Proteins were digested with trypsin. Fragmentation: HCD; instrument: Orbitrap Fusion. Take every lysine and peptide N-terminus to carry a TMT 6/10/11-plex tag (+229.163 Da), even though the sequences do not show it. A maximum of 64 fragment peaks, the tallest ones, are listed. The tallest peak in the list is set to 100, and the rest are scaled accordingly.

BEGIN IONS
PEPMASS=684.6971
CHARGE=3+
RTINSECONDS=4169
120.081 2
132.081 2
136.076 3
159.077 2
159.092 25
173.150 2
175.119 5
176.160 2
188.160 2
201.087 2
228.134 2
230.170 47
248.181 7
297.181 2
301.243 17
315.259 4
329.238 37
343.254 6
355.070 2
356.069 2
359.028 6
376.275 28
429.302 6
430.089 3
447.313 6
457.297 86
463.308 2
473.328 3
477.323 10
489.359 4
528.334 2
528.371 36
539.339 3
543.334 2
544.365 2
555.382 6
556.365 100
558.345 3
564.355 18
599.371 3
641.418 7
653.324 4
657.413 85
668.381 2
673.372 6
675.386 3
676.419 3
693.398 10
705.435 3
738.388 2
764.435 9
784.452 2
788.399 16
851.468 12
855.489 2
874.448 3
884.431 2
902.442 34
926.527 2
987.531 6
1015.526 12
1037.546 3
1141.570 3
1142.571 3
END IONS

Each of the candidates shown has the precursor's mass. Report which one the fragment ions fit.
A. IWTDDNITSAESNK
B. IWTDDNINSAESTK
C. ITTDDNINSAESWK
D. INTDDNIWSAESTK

INTDDNIWSAESTK, candidate D. Matched b and y ions by option: 2 for A, 7 for B, 2 for C and 14 for D.

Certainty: 90%
Identified fragments:
457.297  b2
230.170  tag ion
902.442  b6
376.275  y1
159.092  immonium W
564.355  y3
788.399  b5
851.468  y6
1015.526  b7
693.398  y4
477.323  y2
764.435  y5
673.372  b4
987.531  a7
343.254  b1
429.302  a2
315.259  a1
1037.546  y7
558.345  b3
874.448  a6
675.386  y4-H2O
884.431  b6-H2O